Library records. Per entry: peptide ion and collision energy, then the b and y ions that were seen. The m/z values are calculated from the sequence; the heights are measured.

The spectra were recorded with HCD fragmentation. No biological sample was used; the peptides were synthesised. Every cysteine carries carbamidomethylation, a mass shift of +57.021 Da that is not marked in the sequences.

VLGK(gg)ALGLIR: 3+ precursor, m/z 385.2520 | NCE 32
175.119	24	y1
213.160	12	b2
288.203	15	y2
401.287	11	y3
442.787	8	y7²⁺
458.309	100	y4
471.298	2	y8²⁺
527.840	2	y9²⁺
571.393	49	y5
583.356	4	b5
642.430	100	y6
884.568	6	y7
941.589	4	y8

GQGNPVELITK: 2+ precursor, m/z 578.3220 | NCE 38
147.113	27	y1
186.087	100	b2
243.109	21	b3
248.160	65	y2
357.152	6	b4
361.245	33	y3
400.250	33	y7²⁺
457.271	4	y8²⁺
474.329	39	y4
603.371	49	y5
702.440	24	y6
799.492	100	y7
913.535	6	y8
970.557	30	y9

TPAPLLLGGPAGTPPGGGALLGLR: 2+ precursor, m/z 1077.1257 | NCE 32
175.119	7	y1
199.108	11	b2
270.145	13	b3
288.203	1	y2
345.224	7	y3
367.198	7	b4
458.309	4	y4
480.282	15	b5
571.393	3	y5
593.366	20	b6
642.430	1	y6
667.383	2	y15²⁺
699.451	2	y7
706.450	11	b7
756.473	3	y8
763.471	4	b8
813.494	3	y9
820.493	5	b9
910.547	10	y10
942.557	10	y21²⁺
978.075	1	y22²⁺
988.583	2	b11
1007.600	100	y11
1026.602	1	y23²⁺
1045.604	1	b12
1108.647	11	y12
1146.652	5	b13
1165.669	19	y13
1236.706	5	y14
1333.759	46	y15
1390.780	35	y16
1447.802	93	y17
1560.886	39	y18
1673.970	11	y19
1787.054	3	y20
1884.107	4	y21
1955.144	3	y22

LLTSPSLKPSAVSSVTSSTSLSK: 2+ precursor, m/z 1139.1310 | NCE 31
147.113	4	y1
227.175	15	b2
234.145	16	y2
328.223	8	b3
347.229	9	y3
415.255	5	b4
434.261	13	y4
512.308	2	b5
535.309	9	y5
599.340	7	b6
622.341	9	y6
709.373	11	y7
712.424	11	b7
783.423	7	y16²⁺
784.948	6	b16²⁺
810.420	22	y8
839.965	1	y17²⁺
840.519	12	b8
883.481	2	y18²⁺
909.489	4	y9
932.007	32	y19²⁺
975.523	12	y20²⁺
996.521	5	y10
1026.047	11	y21²⁺
1082.589	5	y22²⁺
1083.553	14	y11
1095.641	3	b11
1182.621	6	y12
1194.709	6	b12
1253.658	4	y13
1340.690	3	y14
1368.773	2	b14
1437.743	100	y15
1467.842	5	b15
1565.838	17	y16
1568.889	3	b16
1655.921	2	b17
1678.922	4	y17
1742.953	2	b18
1765.954	2	y18
1863.007	8	y19

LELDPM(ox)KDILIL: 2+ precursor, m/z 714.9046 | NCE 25
132.102	4	y1
243.134	23	b2
245.186	44	y2
356.218	5	b3
358.270	3	y3
471.245	17	b4
479.731	9	b8²⁺
479.786	4	y8²⁺
536.273	43	b9²⁺
592.815	54	b10²⁺
593.841	1	y10²⁺
649.357	16	b11²⁺
843.428	2	b7
958.455	7	b8
958.564	7	y8
1071.539	53	b9
1073.591	4	y9
1184.623	100	b10
1186.675	4	y10
1297.707	5	b11

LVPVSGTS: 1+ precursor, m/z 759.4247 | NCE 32
207.098	4	y2
213.160	8	b2
310.213	10	b3
351.151	10	y4
450.219	3	y5
547.272	100	y6
654.382	2	b7